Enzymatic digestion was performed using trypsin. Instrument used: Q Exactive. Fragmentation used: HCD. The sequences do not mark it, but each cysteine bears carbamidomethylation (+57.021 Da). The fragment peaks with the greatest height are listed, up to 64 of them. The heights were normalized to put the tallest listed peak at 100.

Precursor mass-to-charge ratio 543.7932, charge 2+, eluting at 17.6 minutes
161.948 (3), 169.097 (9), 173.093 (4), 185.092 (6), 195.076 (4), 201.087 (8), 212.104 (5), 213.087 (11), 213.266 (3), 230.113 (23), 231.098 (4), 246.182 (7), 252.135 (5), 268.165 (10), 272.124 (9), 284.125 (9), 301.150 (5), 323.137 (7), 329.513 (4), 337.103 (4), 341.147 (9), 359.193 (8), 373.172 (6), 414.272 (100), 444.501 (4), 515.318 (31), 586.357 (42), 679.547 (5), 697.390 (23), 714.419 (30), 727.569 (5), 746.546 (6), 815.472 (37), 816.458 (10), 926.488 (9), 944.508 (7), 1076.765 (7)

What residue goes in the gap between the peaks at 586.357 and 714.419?
A difference of 128.062 is observed; it matches glutamine (Q), residue mass 128.059.

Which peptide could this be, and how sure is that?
{"AAETQATPAVK": 0.99}

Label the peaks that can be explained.
414.272 = y4; 586.357 = y6; 815.472 = y8; 515.318 = y5; 714.419 = y7; 697.390 = y7-NH3; 230.113 = internal TQ; 213.087 = internal ET-H2O; 268.165 = internal PAV; 169.097 = internal PA; 926.488 = y9-H2O; 272.124 = b3; 201.087 = internal AE; 246.182 = y2; 944.508 = y9; 373.172 = b4; 212.104 = internal TQ-H2O; 301.150 = internal TQA; 173.093 = internal AT; 231.098 = internal ET

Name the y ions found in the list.
y2, y4, y5, y6, y7, y8 and y9.